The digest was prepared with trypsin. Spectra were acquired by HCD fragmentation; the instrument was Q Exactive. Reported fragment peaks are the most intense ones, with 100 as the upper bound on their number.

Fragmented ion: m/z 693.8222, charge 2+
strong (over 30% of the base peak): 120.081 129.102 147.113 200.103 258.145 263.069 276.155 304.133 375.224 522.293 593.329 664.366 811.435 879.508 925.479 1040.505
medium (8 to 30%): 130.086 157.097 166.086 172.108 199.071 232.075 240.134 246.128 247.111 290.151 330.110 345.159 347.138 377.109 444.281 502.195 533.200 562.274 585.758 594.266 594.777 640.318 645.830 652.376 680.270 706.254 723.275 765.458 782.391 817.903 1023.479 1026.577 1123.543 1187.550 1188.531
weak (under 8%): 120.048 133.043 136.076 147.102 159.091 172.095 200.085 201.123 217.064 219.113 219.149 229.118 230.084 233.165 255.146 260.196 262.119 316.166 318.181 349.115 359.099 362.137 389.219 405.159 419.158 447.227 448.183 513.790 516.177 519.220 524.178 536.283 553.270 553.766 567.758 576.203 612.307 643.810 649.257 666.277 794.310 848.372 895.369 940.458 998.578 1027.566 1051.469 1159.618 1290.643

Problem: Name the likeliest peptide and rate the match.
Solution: [Carbamyl]-GVM[Oxidation]DNFAAFVEK, probability 85%; other, probability 15%

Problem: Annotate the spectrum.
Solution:
147.113  y1 +K
276.155  y2 +E
375.224  y3 +V
522.293  y4 +F
593.329  y5 +A
664.366  y6 +A
811.435  y7 +F
925.479  y8 +N
1040.505  y9 +D
1187.550  y10 +M[Oxidation]
643.810  y11++ +V
200.103  b2 +[Carbamyl]-GV
347.138  b3 +M[Oxidation]
576.203  b5 +DN
723.275  b6 +F
794.310  b7 +A
129.102  y1-H2O
130.086  y1-NH3
258.145  y2-H2O
1023.479  y9-NH3
1123.543  y10-CH4SO
585.758  y10-NH3++
706.254  b6-NH3
172.108  a2
201.123  internal VE-CO
219.113  internal FA
229.118  internal VE
247.111  internal VM[Oxidation]
262.119  internal NF
263.069  internal M[Oxidation]D
290.151  internal FAA
318.181  internal AFV
362.137  internal VM[Oxidation]D
377.109  internal M[Oxidation]DN
389.219  internal AAFV
447.227  internal AFVE
448.183  internal DNFA
524.178  internal M[Oxidation]DNF
120.081  Imm-F

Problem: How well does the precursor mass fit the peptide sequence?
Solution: Expected m/z 693.8216; deviation +0.9 ppm.

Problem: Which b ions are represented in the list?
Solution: b2, b3, b5, b6 and b7.

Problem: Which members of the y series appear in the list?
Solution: y1, y2, y3, y4, y5, y6, y7, y8, y9, y10 and y11.